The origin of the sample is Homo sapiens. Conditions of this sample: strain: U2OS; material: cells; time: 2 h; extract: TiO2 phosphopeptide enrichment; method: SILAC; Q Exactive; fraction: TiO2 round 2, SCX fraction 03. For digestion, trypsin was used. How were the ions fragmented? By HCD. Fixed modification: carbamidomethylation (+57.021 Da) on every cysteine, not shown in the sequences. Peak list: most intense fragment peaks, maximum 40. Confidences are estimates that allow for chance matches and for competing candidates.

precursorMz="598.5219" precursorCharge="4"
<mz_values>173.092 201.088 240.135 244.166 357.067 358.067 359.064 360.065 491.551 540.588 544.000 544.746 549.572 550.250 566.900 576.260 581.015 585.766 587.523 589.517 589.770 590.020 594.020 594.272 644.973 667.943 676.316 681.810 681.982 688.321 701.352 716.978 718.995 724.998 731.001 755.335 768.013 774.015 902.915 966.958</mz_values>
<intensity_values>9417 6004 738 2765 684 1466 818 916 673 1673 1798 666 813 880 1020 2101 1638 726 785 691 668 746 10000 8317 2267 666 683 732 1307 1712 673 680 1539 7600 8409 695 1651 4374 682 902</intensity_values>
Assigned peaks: y2 at 244.166; y15^2 at 902.915; y16^2 at 966.958; y16^3 at 644.973; y18^3 at 731.001; y19^3 at 774.015; b2 at 201.088; b14^3 at 549.572; a2 at 173.092; precursor-H2O^4 at 594.020; precursor-NH3^4 at 594.272
Rank 1: AEEEKGEKEEEN[Deamidated]KDDEEKPK
Posterior probability: 85%
Molecular formula: C97H155N25O45 | Intensity explained: 60% | Cleavages seen: 6 of 19 | Precursor neutral mass: 2390.058 Da